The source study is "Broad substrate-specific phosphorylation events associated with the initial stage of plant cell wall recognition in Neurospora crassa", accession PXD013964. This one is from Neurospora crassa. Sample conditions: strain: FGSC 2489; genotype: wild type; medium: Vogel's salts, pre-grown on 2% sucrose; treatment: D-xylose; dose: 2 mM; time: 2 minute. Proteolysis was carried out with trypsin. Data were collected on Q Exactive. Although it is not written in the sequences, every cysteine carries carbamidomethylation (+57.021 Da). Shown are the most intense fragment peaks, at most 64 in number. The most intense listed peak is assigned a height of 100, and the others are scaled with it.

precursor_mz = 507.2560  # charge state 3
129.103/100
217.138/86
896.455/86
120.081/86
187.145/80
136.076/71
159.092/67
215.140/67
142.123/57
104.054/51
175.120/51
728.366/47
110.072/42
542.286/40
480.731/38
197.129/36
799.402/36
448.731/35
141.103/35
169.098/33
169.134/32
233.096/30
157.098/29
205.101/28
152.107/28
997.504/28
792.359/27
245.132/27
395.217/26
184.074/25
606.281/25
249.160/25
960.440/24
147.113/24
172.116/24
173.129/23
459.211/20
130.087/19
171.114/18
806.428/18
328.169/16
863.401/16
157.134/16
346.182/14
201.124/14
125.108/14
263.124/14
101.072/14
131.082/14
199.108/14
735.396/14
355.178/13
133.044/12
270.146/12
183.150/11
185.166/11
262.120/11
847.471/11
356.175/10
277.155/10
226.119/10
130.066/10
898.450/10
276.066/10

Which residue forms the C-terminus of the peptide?
Arginine, written R.

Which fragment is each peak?
  175.120 y1
  459.211 y3
  606.281 y4
  792.359 y5
  863.401 y6
  960.440 y7
  480.731 y7^2
  215.140 b2
  346.182 b3
  395.217 y3-CH4SO
  542.286 y4-CH4SO
  728.366 y5-CH4SO
  799.402 y6-CH4SO
  448.731 y7-CH4SO^2
  997.504 y8-CH4SO
  197.129 b2-H2O
  328.169 b3-H2O
  896.455 b8-H2O
  187.145 a2
  270.146 TPA internal
  355.178 PAW internal
  104.054 imm. M
  110.072 imm. H
  120.081 imm. F
  159.092 imm. W

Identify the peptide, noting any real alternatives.
#1 LTMITPAWFHM[+15.9949]R [99%]

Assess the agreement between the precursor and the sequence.
Error in ppm: -0.9 (calculated m/z 507.2565).

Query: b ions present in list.
b2 and b3.

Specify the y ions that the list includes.
y1, y3, y4, y5, y6 and y7.

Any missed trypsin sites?
None present.